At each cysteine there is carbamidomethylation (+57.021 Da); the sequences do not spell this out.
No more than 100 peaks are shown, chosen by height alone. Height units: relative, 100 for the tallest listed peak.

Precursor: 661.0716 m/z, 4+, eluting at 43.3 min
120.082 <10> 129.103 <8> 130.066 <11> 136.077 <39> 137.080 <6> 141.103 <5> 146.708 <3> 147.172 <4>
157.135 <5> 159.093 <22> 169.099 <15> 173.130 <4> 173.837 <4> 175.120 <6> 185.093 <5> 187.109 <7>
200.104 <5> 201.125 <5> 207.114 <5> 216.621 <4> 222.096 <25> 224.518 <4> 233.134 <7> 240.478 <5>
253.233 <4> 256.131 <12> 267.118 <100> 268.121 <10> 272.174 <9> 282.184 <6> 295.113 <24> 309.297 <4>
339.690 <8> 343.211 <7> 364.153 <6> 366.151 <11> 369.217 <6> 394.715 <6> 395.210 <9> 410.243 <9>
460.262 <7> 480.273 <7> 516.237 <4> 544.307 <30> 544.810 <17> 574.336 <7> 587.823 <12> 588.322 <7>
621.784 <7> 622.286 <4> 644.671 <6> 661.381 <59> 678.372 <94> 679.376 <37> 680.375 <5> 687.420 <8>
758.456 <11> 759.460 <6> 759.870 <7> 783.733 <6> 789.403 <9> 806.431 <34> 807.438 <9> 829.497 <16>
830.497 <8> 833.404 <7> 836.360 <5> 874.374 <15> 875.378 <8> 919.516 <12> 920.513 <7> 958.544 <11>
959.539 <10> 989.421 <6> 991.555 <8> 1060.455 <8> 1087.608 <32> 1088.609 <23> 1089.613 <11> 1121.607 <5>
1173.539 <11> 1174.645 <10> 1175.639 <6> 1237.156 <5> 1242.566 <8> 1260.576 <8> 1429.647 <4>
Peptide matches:
* MYAASGEHTGYWLSPAIQPTHAPR (confidence 0.99)
Modified residues: none | Error: +1.1 ppm | Cleavages seen: 12 of 23 | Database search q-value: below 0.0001 | Protein: Protein purity of essence (LOC113494523, A0A7E5VK81) | Position in protein: 2316-2339 | Protein's organism: Trichoplusia ni | Observed mass: 2640.257 Da | Order taken from the database: M1-Y2, A4-E7, H8-L13, P15-A16, P19-T20
Fragment assignments: 136.077 imm Y | 137.080 imm Y 13C | 141.103 internal PA-CO | 159.093 imm W | 169.099 internal PA | 173.130 internal LS-CO | 175.120 y1 | 185.093 internal SP | 201.125 internal LS | 256.131 internal SPA | 267.118 a2 | 268.121 a2 13C | 272.174 y2 | 282.184 internal PAI | 295.113 b2 | 339.690 y6++ | 343.211 y3 | 366.151 b3 | 369.217 internal LSPA | 394.715 y7-H2O++ | 395.210 y7-NH3++ | 410.243 internal PAIQ | 460.262 y8++ | 480.273 y4 | 544.307 y10++ | 544.810 y10++ 13C | 587.823 y11++ | 588.322 y11++ 13C | 644.671 y17+++ | 678.372 y6 | 679.376 y6 13C | 680.375 y6 13C2 | 789.403 y7-NH3 | 806.431 y7 | 807.438 y7 13C | 919.516 y8 | 920.513 y8 13C | 1087.608 y10 | 1088.609 y10 13C | 1089.613 y10 13C2 | 1174.645 y11 | 1175.639 y11 13C

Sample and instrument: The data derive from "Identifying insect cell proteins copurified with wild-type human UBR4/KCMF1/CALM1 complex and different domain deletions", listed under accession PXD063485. Species of origin: Trichoplusia ni. Proteins were digested with trypsin. The measurements used Orbitrap Exploris 480 as the mass spectrometer and HCD for fragmentation.